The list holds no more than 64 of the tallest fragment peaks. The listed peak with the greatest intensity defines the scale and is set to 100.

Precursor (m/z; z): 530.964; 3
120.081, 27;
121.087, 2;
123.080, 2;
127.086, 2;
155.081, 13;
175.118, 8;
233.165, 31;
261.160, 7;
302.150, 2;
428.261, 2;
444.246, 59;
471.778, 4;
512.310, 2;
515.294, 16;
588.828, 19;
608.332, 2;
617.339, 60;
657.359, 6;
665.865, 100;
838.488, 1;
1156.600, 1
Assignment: FLPGFSSGASRLPVR [near certain]
Chemical formula: C73H115N21O19
Monoisotopic mass: 1589.8678 Da
Intensity explained: 96%
Bonds covered: 7 of 14
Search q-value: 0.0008
Order not fixed by the main ion series: F1-L2, G8-V14
Fragment ions:
m/z 120.081: imm F
m/z 127.086: internal-PG-CO
m/z 155.081: internal-PG
m/z 175.118: y1
m/z 233.165: a2
m/z 261.160: b2
m/z 302.150: internal-PGF
m/z 428.261: y8++
m/z 444.246: y13+++
m/z 471.778: y9++
m/z 515.294: y10++
m/z 588.828: y11++
m/z 608.332: y12-H2O++
m/z 617.339: y12++
m/z 665.865: y13++
m/z 838.488: y8-NH3

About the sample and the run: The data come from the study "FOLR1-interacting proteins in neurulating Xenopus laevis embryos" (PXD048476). The sample was obtained from Xenopus laevis. The study asks how folate receptor 1 (FOLR1) acts during neural tube formation beyond its role in folate transport. FOLR1 was immunoprecipitated from lysates of neurulating Xenopus laevis embryos, and the co-precipitated proteins were identified by LC-MS/MS. Control immunoprecipitations used anti-GFP antibody or normal rabbit IgG. Proteins were proteolysed with trypsin. Instrument of acquisition: Q Exactive.